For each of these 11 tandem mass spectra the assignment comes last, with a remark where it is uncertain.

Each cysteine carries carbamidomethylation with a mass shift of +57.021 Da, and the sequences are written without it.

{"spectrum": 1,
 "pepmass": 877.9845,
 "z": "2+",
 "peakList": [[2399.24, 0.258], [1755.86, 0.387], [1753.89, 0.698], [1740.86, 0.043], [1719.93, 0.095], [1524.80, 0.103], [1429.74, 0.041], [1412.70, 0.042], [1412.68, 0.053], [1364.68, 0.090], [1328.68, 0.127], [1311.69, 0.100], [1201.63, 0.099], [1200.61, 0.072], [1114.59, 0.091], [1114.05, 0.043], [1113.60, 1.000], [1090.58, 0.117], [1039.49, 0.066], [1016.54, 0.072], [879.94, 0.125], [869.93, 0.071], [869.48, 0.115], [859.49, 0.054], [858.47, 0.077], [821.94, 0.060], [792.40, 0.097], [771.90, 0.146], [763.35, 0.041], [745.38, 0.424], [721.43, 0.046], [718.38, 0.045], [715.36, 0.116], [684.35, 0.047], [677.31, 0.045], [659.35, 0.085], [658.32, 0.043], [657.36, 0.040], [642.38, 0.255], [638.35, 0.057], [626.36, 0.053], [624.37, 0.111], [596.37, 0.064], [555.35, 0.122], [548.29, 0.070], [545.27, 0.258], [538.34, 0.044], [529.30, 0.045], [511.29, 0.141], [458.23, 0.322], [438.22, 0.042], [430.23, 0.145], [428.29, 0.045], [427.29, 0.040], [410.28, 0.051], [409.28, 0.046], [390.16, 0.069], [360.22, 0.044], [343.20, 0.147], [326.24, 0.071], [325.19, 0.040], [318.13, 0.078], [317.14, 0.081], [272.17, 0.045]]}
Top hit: VLLCRPGWNAVARSR, 0.90
Mass error: +1.3 ppm
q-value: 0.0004
From protein: Isoform 5 of Tumor necrosis factor receptor superfamily member 1A (TNFRSF1A, P19438-5)
Observed mass: 1753.954 Da
Interpreted peaks: 326.24: b3, 548.29: y10-H2O 2+, 624.37: b5-H2O, 626.36: y11-H2O 2+, 642.38: b5, 715.36: y12 2+, 721.43: b6-H2O, 771.90: y13 2+, 869.48: parent-NH3 2+, 1016.54: y9, 1113.60: y10, 1412.70: y12-NH3, 1429.74: y12, 1524.80: y13-H2O

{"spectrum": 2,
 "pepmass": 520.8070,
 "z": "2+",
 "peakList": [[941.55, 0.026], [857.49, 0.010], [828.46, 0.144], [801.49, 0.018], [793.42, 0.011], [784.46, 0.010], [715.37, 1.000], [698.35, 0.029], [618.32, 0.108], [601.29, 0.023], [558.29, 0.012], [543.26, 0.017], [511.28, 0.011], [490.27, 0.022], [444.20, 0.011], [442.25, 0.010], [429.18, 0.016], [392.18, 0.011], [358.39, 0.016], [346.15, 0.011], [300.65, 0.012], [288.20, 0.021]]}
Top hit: VILEKEGPR, 0.75
Observed mass: 1039.599 Da
Interpreted peaks: 698.35: y6-NH3, 715.37: y6, 828.46: y7, 941.55: y8

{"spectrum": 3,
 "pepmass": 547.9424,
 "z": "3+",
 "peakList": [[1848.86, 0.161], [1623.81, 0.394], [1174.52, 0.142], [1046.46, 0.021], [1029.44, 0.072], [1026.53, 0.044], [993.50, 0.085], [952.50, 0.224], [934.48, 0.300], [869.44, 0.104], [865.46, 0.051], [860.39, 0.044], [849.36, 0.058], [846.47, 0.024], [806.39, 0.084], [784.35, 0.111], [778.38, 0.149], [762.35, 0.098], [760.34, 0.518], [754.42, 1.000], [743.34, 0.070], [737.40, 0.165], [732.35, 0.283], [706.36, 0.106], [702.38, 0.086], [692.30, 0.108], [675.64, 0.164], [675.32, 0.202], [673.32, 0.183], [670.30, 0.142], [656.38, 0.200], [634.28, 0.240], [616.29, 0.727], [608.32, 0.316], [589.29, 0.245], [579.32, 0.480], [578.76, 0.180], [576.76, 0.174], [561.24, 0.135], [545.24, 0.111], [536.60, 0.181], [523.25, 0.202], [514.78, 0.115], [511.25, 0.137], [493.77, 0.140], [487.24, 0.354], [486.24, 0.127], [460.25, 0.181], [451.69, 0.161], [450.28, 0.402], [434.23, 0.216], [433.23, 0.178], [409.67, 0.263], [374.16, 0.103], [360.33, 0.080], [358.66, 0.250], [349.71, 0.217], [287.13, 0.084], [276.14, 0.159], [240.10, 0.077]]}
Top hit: RGCLEGSQGTQALHK, 0.99
Mass error: +0.1 ppm
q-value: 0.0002
From protein: Nuclear receptor 2C2-associated protein (NR2C2AP, Q86WQ0)
Observed mass: 1640.805 Da
Interpreted peaks: 287.13: int(QGT), 374.16: b3, 433.23: y8-NH3 2+, 450.28: y4-H2O, 487.24: b4, 578.76: b11-H2O 2+, 579.32: y5-NH3, 616.29: b5, 673.32: b6, 737.40: y7-NH3, 754.42: y7, 760.34: b7, 865.46: y8-NH3, 952.50: y9-NH3, 1026.53: y10, 1029.44: b10-NH3, 1046.46: b10, 1174.52: b11

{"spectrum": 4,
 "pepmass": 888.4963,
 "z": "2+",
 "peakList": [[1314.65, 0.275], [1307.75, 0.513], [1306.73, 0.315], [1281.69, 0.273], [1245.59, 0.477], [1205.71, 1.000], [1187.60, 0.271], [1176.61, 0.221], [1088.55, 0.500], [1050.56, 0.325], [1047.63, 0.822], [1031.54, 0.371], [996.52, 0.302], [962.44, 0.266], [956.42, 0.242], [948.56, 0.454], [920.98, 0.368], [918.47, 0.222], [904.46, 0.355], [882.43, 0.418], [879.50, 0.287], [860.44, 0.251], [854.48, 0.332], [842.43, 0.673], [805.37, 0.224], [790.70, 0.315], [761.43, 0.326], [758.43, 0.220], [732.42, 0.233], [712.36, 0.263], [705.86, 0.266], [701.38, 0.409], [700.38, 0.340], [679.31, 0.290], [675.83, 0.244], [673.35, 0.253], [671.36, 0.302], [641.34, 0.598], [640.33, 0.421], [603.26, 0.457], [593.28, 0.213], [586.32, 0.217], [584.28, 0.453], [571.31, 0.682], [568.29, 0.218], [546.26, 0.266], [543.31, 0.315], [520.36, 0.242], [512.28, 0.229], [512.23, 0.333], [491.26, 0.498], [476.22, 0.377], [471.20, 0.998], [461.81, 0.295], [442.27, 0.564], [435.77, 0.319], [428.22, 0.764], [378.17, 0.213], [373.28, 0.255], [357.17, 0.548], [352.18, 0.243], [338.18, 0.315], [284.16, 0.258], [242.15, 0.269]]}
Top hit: IENLTSAVNSLNFIIK, 0.90
Mass error: -2.7 ppm
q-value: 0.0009
From protein: Multimerin-1 (MMRN1, Q13201)
Observed mass: 1774.978 Da
Interpreted peaks: 357.17: b3, 373.28: y3, 543.31: a5, 571.31: b5, 640.33: b6-H2O, 712.36: b7-NH3, 758.43: y14-H2O 2+, 879.50: parent-H2O 2+, 948.56: y8, 1047.63: y9, 1205.71: y11, 1306.73: y12

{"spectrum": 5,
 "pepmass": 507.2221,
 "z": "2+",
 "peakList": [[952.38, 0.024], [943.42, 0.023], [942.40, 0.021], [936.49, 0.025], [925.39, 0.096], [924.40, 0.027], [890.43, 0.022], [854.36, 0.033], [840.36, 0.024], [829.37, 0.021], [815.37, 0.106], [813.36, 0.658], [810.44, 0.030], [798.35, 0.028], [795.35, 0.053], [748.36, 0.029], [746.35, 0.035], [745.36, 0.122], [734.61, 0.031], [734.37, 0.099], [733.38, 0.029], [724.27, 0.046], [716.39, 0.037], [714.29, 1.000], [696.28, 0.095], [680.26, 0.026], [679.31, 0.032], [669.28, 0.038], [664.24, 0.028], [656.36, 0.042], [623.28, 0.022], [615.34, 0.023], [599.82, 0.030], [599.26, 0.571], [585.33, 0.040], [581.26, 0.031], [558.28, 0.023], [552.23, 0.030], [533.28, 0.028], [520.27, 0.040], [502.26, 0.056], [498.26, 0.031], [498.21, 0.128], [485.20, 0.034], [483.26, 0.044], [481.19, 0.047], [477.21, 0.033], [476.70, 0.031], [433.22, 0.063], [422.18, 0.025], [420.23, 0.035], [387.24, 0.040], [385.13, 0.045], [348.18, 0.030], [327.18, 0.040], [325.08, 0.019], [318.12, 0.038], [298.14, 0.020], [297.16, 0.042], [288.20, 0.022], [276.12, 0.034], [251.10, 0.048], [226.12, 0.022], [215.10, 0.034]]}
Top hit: AEVDTYCR, 0.99
Mass error: +1.2 ppm
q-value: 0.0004
From protein: HLA class II histocompatibility antigen, DR beta 4 chain (HLA-DRB4, P13762)
Observed mass: 1012.430 Da
Interpreted peaks: 215.10: int(VD), 481.19: y3-NH3, 498.21: y3, 581.26: y4-H2O, 599.26: y4, 696.28: y5-H2O, 714.29: y5, 795.35: y6-H2O, 813.36: y6, 924.40: y7-H2O, 942.40: y7

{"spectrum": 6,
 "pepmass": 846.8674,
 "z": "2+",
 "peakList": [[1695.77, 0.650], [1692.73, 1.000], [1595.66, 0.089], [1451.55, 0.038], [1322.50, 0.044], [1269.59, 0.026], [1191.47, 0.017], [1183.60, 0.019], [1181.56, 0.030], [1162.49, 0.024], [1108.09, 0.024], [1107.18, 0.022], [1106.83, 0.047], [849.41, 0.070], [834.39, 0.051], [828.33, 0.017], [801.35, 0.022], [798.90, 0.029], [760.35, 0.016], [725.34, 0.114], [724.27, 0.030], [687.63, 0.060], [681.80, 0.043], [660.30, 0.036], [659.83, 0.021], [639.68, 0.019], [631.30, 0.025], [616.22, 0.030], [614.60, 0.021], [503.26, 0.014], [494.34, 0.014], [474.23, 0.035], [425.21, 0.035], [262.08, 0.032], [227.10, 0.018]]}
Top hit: LKECEDASEEPEEK, 0.90
Mass error: +0.4 ppm
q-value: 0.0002
From protein: Large neutral amino acids transporter small subunit 4 (SLC43A2, Q8N370)
Observed mass: 1691.720 Da
Interpreted peaks: 631.30: y5, 660.30: b5, 1162.49: y10, 1191.47: b10, 1322.50: y11, 1451.55: y12, 1692.73: parent

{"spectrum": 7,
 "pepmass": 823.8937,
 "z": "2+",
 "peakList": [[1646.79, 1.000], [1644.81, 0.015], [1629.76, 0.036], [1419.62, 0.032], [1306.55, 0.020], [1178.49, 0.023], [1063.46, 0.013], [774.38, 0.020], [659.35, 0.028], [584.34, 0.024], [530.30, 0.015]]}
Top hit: KVIQDCEDENIQR, 0.90
Mass error: -0.1 ppm
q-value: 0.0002
From protein: Integrin alpha-1 (ITGA1, P56199)
Observed mass: 1645.773 Da
Interpreted peaks: 530.30: y4, 584.34: b5, 659.35: y5, 774.38: y6, 1063.46: y8, 1178.49: y9, 1306.55: y10, 1419.62: y11, 1646.79: parent

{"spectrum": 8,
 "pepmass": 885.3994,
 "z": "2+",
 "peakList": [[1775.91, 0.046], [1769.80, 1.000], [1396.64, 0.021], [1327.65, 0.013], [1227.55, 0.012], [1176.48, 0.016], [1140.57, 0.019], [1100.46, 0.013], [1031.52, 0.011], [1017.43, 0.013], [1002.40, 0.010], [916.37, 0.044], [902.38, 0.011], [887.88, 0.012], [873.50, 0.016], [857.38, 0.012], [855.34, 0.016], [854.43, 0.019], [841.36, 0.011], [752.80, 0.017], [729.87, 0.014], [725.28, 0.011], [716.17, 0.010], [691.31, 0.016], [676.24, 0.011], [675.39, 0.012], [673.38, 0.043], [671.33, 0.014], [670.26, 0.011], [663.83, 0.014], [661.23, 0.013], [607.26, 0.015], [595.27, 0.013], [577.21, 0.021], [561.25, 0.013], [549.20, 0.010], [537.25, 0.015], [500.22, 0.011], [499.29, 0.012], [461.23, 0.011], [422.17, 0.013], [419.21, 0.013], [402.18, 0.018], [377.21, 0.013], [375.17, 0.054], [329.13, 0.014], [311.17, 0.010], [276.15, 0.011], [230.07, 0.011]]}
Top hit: KMDPAEEDTNVYTEK, 0.90
Mass error: +1.0 ppm
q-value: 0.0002
From protein: Syndecan-2 (SDC2, P34741)
Observed mass: 1768.784 Da
Interpreted peaks: 276.15: y2, 375.17: b3, 377.21: y3, 419.21: y7-NH3 2+, 607.26: b11-NH3 2+, 854.43: y7, 916.37: b8, 1017.43: b9, 1227.55: y10, 1769.80: parent

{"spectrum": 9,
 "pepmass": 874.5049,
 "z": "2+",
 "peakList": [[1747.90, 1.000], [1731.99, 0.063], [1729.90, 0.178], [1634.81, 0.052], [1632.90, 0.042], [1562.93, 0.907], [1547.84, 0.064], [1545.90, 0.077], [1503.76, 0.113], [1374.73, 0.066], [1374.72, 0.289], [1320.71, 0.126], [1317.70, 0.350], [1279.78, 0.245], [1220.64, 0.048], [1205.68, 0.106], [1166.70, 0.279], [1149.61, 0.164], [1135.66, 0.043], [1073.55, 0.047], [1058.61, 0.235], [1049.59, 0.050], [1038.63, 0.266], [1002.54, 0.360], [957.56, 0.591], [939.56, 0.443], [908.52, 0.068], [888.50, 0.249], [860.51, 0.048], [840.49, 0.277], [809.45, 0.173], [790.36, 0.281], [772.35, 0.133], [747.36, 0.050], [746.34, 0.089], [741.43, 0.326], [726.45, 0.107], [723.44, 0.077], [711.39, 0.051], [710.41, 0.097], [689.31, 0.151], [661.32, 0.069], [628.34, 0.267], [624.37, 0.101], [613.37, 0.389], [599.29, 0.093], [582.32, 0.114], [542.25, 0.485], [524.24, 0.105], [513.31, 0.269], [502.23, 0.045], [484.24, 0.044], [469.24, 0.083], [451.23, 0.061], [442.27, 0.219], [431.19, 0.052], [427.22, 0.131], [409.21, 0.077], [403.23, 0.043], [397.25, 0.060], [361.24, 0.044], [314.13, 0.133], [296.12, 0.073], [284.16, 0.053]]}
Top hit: GQPSVLQVVNLPIVER, 0.90
Mass error: -2.3 ppm
Observed mass: 1746.995 Da
Interpreted peaks: 284.16: int(PSV), 397.25: int(PSVL), 403.23: y3, 451.23: b5-H2O, 469.24: b5, 582.32: b6, 613.37: y5, 624.37: int(PSVLQV), 726.45: y6, 809.45: b8, 840.49: y7, 908.52: b9, 939.56: y8, 1038.63: y9, 1135.66: b11, 1166.70: y10, 1279.78: y11, 1545.90: y14-NH3, 1562.93: y14

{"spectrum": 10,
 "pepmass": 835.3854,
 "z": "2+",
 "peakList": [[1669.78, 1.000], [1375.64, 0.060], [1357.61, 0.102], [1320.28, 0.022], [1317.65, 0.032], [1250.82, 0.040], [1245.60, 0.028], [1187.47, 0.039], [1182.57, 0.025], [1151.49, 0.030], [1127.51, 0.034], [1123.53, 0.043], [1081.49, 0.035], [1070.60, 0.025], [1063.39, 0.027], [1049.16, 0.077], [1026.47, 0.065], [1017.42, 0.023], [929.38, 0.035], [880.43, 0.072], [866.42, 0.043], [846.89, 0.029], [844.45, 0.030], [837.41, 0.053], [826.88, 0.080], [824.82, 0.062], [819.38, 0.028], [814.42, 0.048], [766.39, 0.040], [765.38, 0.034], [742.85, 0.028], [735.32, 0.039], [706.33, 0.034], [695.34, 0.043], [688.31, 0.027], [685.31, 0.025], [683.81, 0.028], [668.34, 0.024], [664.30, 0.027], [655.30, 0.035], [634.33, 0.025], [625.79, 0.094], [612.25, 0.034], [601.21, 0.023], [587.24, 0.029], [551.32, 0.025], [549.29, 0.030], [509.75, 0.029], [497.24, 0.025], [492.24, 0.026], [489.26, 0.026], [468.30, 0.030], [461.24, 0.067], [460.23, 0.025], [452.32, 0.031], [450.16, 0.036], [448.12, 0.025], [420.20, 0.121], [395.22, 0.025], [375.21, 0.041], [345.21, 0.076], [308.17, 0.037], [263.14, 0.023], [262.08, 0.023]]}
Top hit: ANPHPFACSVEDPTK, 0.90
Mass error: -0.2 ppm
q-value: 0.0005
From protein: Sorting nexin-33 (SNX33, Q8WV41)
Observed mass: 1668.756 Da
Interpreted peaks: 345.21: y3, 420.20: b4, 460.23: y4, 625.79: y11 2+, 685.31: y12-H2O 2+, 742.85: y13 2+, 826.88: parent-NH3 2+, 1081.49: b10

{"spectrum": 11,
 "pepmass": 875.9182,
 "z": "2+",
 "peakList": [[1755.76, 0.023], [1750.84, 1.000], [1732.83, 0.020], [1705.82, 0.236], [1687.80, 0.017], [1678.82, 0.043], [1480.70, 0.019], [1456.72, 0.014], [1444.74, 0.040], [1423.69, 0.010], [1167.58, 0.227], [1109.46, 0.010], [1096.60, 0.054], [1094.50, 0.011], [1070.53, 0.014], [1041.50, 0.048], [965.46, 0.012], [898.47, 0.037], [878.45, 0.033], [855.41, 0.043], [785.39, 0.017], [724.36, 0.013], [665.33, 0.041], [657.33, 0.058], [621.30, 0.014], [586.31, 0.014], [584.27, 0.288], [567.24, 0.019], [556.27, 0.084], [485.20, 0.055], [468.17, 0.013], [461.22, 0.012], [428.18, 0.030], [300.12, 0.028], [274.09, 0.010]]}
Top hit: ENSPRRGGSFLCDQK, 0.60
Observed mass: 1749.822 Da
Interpreted peaks: 428.18: b4, 567.24: b5-NH3, 584.27: b5, 1070.53: b10-H2O, 1167.58: y10

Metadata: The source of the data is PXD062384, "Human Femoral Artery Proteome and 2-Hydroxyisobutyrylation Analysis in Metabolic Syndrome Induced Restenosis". Taxon: Homo sapiens. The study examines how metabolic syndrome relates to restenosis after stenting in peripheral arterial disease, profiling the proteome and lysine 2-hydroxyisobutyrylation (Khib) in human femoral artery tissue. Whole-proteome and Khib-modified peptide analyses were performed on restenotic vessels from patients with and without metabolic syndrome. Digest: trypsin. What were the spectra measured on? timsTOF Pro. Fragments with a clear isotope pattern were recalculated as singly charged ions.